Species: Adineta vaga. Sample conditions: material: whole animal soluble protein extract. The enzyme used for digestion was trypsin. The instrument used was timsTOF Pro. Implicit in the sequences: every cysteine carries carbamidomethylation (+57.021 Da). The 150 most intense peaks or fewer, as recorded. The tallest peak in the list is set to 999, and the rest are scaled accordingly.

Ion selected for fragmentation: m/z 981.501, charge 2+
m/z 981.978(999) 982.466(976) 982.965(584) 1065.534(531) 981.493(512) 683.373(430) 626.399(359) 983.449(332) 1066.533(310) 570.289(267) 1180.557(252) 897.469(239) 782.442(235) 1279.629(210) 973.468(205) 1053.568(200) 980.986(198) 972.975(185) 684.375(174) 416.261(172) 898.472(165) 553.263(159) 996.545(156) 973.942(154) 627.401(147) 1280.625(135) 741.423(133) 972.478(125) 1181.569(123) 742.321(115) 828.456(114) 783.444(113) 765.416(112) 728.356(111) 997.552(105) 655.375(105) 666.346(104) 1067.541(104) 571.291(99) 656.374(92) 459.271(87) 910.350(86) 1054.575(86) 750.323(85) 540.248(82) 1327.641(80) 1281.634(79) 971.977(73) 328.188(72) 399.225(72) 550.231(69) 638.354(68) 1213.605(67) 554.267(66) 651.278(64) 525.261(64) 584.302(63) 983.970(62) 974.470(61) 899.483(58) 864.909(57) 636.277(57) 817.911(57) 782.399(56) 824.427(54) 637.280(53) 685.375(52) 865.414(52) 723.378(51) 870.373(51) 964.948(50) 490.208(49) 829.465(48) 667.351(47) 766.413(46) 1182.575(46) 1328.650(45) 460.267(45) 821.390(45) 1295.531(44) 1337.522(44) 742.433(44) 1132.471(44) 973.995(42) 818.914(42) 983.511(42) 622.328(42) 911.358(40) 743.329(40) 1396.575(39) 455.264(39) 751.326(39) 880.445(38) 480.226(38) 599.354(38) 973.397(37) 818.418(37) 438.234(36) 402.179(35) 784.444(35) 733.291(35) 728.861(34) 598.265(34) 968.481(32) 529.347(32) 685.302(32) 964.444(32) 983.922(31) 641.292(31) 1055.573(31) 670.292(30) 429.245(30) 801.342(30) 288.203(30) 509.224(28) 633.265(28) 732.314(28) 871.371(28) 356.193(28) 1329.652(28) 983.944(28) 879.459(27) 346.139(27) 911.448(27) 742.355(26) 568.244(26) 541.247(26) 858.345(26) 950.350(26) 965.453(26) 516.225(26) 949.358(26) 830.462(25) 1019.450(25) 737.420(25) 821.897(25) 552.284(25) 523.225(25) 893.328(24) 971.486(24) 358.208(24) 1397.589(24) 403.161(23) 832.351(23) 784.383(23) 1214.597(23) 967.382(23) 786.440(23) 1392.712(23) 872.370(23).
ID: VDIAGNIVDPGSTTYGINR (high)
PTMs: none | Calculated mass: 1960.9854 Da | Share of listed intensity explained: 36% | Backbone bonds with an ion: 11 of 18 | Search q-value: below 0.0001 | Neutral mass: 1960.987 Da
Ion assignments: 1065.534 [y10+]; 683.373 [b7+]; 1066.533 [y10+ 13C]; 570.289 [b6+]; 1180.557 [y11+]; 897.469 [b9+]; 782.442 [b8+]; 1279.629 [y12+]; 684.375 [b7+ 13C]; 898.472 [b9+ 13C]; 553.263 [b6-NH3+]; 1280.625 [y12+ 13C]; 1181.569 [y11+ 13C]; 783.444 [b8+ 13C]; 765.416 [b8-NH3+]; 655.375 [a7+]; 666.346 [b7-NH3+]; 1067.541 [y10+ 13C2]; 571.291 [b6+ 13C]; 656.374 [a7+ 13C]; 459.271 [y4+]; 1281.634 [y12+ 13C2]; 328.188 [b3+]; 399.225 [b4+]; 554.267 [b6-NH3+ 13C]; 899.483 [b9+ 13C2]; 817.911 [y16++]; 782.399 [y15++]; 824.427 [y7+]; 685.375 [b7+ 13C2]; 723.378 [y6+]; 667.351 [b7-NH3+ 13C]; 766.413 [b8-NH3+ 13C]; 1182.575 [y11+ 13C2]; 818.914 [y16++ 13C2]; 622.328 [y5+]; 880.445 [b9-NH3+]; 818.418 [y16++ 13C]; 438.234 [b5-H2O+]; 784.444 [b8+ 13C2]; 968.481 [y9+]; 356.193 [internal IAGN]; 879.459 [b9-H2O+]; 552.284 [b6-H2O+]; 1392.712 [y13+]